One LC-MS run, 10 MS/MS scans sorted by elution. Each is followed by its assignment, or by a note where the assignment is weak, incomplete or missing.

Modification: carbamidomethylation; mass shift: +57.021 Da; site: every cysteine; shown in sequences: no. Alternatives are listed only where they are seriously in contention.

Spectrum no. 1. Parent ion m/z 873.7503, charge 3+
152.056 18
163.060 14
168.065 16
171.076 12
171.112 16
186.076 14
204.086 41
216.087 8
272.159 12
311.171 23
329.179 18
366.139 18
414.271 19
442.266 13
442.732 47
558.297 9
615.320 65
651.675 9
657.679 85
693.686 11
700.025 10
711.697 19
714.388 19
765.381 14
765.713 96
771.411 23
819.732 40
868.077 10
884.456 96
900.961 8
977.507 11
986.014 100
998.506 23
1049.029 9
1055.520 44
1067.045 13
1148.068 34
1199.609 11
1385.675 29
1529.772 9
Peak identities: -
Sequences that fit: none found
Measured neutral mass: 2618.229 Da

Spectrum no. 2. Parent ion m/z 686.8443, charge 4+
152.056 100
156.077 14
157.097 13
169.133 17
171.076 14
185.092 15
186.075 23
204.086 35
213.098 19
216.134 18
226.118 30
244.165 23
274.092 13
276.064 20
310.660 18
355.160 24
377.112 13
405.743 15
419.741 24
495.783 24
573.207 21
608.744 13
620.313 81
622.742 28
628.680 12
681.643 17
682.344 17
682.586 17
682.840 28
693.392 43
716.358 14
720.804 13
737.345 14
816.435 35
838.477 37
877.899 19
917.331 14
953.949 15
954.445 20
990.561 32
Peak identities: 693.392 y6; 838.477 b7; 990.561 y9; 682.840 parent-NH3++++ iso1; 419.741 b7++; 355.160 internal PQE; 495.783 y9++; 244.165 y2; 954.445 y17++ iso1; 877.899 b15++; 682.586 parent-NH3++++; 682.344 b12++; 953.949 y17++
Sequences that fit:
1. KQKPQEVPQENGM[Oxidation]EDPSISFSKPK (0.60)
Measured neutral mass: 2743.348 Da

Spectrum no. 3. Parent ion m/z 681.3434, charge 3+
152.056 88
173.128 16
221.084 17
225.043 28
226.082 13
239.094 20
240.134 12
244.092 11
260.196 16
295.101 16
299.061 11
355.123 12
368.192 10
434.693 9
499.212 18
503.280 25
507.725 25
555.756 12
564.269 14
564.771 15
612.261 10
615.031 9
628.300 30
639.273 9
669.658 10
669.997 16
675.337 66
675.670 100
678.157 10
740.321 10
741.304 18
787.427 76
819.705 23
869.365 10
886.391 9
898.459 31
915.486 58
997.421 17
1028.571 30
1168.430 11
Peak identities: 675.670 parent-NH3+++; 787.427 y7; 675.337 parent-H2O+++; 915.486 y8; 898.459 y8-NH3; 1028.571 y9; 628.300 b10++; 503.280 y4; 507.725 b8++; 499.212 b8-NH3++; 741.304 b6-NH3; 997.421 b8-NH3; 260.196 y2; 564.771 b9++ iso1; 564.269 b9++; 226.082 b2-NH3; 355.123 b3-NH3; 555.756 b9-NH3++; 244.092 internal NE; 740.321 b6-H2O; 869.365 b7-NH3; 612.261 b5-NH3; 886.391 b7; 434.693 b7-H2O++
Sequences that fit:
1. QNEKEEQQLQGNINELK (0.90)
Measured neutral mass: 2041.008 Da

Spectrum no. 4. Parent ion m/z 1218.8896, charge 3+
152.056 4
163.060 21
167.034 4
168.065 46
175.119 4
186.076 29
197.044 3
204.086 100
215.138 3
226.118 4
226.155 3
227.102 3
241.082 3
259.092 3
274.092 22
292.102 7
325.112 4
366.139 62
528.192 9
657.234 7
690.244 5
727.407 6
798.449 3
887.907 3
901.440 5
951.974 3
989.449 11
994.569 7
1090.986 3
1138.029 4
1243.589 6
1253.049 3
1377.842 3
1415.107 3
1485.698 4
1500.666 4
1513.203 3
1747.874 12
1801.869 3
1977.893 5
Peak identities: 994.569 y10; 727.407 y7; 1243.589 y23++; 901.440 y17++; 175.119 y1; 951.974 y18++; 798.449 y8; 1801.869 y17; 215.138 a2; 1513.203 y28++
Sequences that fit:
1. ELEEEGPQEQPEEEVTPGHEEEEPVAPSTVAPR (0.85)
Measured neutral mass: 3653.647 Da

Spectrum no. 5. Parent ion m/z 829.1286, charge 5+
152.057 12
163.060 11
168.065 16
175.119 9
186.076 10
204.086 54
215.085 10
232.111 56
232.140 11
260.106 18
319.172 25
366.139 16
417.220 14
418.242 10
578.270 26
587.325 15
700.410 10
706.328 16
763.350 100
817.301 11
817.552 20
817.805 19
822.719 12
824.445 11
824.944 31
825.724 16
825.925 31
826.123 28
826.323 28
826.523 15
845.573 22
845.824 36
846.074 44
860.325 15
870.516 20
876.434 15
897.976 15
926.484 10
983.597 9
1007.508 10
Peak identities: 763.350 y7; 232.111 a2; 825.925 parent-NH3^5 iso1; 826.123 parent-NH3^5 iso2; 826.323 parent-NH3^5 iso3; 578.270 y5; 319.172 y3; 260.106 b2; 706.328 y6; 825.724 parent-NH3^5; 876.434 y8; 860.325 b22+++; 232.140 y2; 418.242 y4; 175.119 y1
Sequences that fit:
1. CVDGQCICHEGFTGLDCGQHSCPSDCNNLGQCVSGR (0.90)
Measured neutral mass: 4140.607 Da

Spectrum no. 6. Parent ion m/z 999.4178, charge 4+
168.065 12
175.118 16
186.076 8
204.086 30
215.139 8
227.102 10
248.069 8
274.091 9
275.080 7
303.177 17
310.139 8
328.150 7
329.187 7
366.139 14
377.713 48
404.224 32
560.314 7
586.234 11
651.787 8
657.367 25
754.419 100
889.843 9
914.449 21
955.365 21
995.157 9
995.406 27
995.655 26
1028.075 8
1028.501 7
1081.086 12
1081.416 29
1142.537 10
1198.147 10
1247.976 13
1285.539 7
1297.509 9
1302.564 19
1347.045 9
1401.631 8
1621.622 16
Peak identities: 754.419 y8; 377.713 y8++; 404.224 y4; 1081.416 b27+++ iso1; 995.406 parent-NH3++++ iso1; 995.655 parent-NH3++++ iso2; 657.367 y7; 955.365 b16++; 914.449 y9; 1302.564 y12; 303.177 y3; 175.118 y1; 1247.976 b21++; 1081.086 b27+++; 586.234 internal PETEE; 1142.537 y11; 227.102 internal PE; 995.157 parent-NH3++++; 1347.045 b23++; 1297.509 b22++; 889.843 b15++; 248.069 b2; 651.787 y12++; 310.139 internal PET-H2O; 1401.631 y13; 1285.539 y12-NH3; 328.150 internal PET; 329.187 y7++; 1028.501 y10; 560.314 y6; 275.080 internal CN
Sequences that fit:
1. SCKPCPCHNGFSCSVMPETEEVVCNNCPPGVTGAR (0.90)
Measured neutral mass: 3993.642 Da

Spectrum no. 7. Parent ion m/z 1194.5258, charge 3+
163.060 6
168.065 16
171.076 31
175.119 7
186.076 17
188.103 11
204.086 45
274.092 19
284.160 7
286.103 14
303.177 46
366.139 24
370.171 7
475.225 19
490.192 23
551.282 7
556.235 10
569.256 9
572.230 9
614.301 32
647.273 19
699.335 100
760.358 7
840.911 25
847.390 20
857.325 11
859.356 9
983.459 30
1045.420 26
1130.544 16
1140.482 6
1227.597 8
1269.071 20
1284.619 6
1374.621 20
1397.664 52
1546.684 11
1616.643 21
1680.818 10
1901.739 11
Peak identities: -
Sequences that fit: no confident match
Measured neutral mass: 3580.556 Da

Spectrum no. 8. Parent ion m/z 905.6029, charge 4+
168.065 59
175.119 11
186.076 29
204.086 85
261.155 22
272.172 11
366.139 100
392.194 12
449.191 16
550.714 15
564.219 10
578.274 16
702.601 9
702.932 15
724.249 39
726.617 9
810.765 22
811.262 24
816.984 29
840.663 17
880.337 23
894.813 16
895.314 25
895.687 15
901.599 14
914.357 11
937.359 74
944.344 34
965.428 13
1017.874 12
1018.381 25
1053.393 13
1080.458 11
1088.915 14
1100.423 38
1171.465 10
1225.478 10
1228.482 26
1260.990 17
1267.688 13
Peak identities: 937.359 y8; 724.249 y5; 1100.423 y9; 944.344 b16++; 816.984 b22+++; 1228.482 y11; 895.314 b15++ iso1; 1018.381 b17++ iso1; 811.262 b13++ iso1; 880.337 y7; 810.765 b13++; 840.663 b23+++; 449.191 y3; 894.813 b15++; 702.932 b18+++ iso1; 550.714 y9++; 1088.915 b19++; 1053.393 b18++; 1017.874 b17++; 175.119 y1; 564.219 y4; 1171.465 y10; 702.601 b18+++
Sequences that fit:
1. CDCNGHSETCHFDPAVFAASQGAYGGVCDNCR (0.90)
Measured neutral mass: 3618.382 Da

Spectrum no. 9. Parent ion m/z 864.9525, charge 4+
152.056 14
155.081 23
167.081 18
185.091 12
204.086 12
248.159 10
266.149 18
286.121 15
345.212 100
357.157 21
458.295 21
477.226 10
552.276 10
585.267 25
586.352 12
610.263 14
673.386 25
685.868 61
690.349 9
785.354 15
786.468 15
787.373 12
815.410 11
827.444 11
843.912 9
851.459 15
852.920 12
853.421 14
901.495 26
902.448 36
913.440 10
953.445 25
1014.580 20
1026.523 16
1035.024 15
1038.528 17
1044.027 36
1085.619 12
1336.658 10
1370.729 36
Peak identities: 345.212 y3; 685.868 y13++; 902.448 b20++; 1044.027 b23++; 1370.729 y13; 901.495 y8; 585.267 internal PGMALD; 953.445 b10; 673.386 y6; 155.081 internal PG; 357.157 internal PGMA; 458.295 y4; 1014.580 y9; 167.081 internal PS-H2O; 266.149 internal PAP; 786.468 y7; 785.354 b8; 1035.024 b23-H2O++; 286.121 internal PGM; 853.421 b19++ iso1; 610.263 internal PPSCPA; 586.352 y5; 852.920 b19++; 185.091 internal PS; 787.373 b18-H2O++; 1085.619 y10; 827.444 y16++; 248.159 y2; 477.226 b10++; 843.912 b19-H2O++
Sequences that fit:
1. AGSKPPSCPAPGPTGAASIVPSVPGMALDLSQIPTK (0.90)
Measured neutral mass: 3455.781 Da

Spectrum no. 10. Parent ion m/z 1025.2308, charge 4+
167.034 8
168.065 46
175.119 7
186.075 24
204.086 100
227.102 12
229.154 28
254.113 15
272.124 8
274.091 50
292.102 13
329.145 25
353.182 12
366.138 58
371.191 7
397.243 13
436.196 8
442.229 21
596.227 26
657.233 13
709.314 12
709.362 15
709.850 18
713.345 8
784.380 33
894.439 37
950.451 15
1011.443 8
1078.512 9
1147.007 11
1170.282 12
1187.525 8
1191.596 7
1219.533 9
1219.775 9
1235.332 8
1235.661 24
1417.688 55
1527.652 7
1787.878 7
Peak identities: 1417.688 y11; 894.439 y15++; 784.380 b8; 596.227 y4; 329.145 b3; 442.229 b4; 950.451 y7; 254.113 internal PSS-H2O; 709.314 y5; 353.182 internal EQL-H2O; 1078.512 y8; 272.124 internal PSS; 436.196 y3; 713.345 b7; 175.119 y1; 1191.596 y9; 1787.878 y15; 371.191 internal EQL
Sequences that fit:
1. AEQLPSSAPQGSQQEQGEEESLPSSVPELQQLLCCTR (0.90)
Measured neutral mass: 4096.894 Da

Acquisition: Proteins digested either in solution (ISD) or by protein aggregation capture (PAC); optional plasma pretreatments coded SMSC and RPR; LC-MS/MS proteomics. Peptides were produced with trypsin as the protease. Note that fragmentation was by HCD.